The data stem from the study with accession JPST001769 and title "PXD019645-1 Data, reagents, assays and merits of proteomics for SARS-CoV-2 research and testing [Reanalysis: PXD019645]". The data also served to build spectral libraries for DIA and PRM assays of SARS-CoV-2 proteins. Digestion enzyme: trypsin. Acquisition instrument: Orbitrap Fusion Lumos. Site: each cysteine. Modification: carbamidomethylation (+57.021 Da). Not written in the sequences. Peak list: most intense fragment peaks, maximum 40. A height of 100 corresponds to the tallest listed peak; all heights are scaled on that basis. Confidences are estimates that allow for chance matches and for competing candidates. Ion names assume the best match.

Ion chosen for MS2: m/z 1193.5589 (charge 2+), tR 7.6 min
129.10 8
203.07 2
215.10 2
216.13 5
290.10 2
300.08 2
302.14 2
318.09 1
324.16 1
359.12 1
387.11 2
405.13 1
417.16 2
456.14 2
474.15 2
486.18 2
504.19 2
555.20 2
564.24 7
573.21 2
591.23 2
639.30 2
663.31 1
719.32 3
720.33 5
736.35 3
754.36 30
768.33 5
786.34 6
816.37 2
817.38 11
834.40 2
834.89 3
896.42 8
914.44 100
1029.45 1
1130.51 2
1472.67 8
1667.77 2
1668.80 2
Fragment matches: 564.24 -> y4 | 663.31 -> y5 +V | 720.33 -> y6 +G | 817.38 -> y7 +P | 914.44 -> y8 +P | 1130.51 -> y10 +TD | 1667.77 -> y15 | 834.40 -> y15++ | 215.10 -> b2 +VD | 302.14 -> b3 +S | 417.16 -> b4 +D | 504.19 -> b5 +S | 591.23 -> b6 +S | 719.32 -> b7 +K | 816.37 -> b8 +P | 1472.67 -> b14 | 129.10 -> y1-H2O | 896.42 -> y8-H2O | 486.18 -> b5-H2O | 573.21 -> b6-H2O | 203.07 -> internal DS | 216.13 -> internal SK | 290.10 -> internal SDS | 300.08 -> internal DSD-H2O | 318.09 -> internal DSD | 324.16 -> internal PPE | 405.13 -> internal DSDS
Suggested sequence: VDSDSSKPPETLTDPPGVCQEK
Confidence: 99%
PTMs: only the fixed ones | Molecular formula: C99H160N26O40S | Share of listed intensity explained: 76% | Bond coverage: 13 of 21 | Observed mass: 2385.103 Da | Order not shown by the fragments: V1-D2, P9-L12, T13-D14, C19-K22